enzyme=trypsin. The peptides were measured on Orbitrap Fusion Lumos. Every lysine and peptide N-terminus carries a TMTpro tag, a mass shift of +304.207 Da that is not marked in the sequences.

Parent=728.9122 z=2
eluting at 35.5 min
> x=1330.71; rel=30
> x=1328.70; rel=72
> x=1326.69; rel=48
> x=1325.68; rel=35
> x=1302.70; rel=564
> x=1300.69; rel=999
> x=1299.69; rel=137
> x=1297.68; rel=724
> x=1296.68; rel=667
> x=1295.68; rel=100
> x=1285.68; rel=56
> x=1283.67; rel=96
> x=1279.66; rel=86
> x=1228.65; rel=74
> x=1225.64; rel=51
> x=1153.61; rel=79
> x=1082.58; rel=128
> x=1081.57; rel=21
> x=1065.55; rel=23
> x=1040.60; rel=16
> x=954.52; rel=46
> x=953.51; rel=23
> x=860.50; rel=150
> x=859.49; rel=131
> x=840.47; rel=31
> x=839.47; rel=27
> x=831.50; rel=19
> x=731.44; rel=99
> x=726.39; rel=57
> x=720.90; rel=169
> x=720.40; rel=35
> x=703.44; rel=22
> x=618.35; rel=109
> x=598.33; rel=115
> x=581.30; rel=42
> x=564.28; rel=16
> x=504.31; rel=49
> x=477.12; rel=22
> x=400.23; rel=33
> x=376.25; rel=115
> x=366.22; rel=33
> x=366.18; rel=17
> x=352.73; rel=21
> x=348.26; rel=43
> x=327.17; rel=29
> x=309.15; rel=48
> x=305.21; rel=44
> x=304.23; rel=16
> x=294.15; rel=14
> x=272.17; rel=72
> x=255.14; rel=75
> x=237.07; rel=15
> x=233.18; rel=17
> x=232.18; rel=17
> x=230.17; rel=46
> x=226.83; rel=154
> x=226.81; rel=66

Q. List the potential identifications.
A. AQNIQPTQPR (prob. 0.99)

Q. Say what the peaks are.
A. 272.17 (y2+), 400.23 (y3+), 598.33 (y5+), 726.39 (y6+), 839.47 (y7+), 953.51 (y8+), 1081.57 (y9+), 376.25 (b1+), 504.31 (b2+), 618.35 (b3+), 731.44 (b4+), 859.49 (b5+), 255.14 (y2-NH3+), 581.30 (y5-NH3+), 348.26 (a1+), 703.44 (a4+), 831.50 (a5+), 720.40 (parent-NH3++), 305.21 (tag ion)

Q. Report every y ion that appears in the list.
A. y2, y3, y5, y6, y7, y8 and y9.

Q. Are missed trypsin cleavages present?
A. Missed sites: 0.

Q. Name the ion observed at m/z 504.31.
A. It is b2+ at m/z 504.31: the first 2 residues (AQ), charge 1+.

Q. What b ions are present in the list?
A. b1, b2, b3, b4 and b5.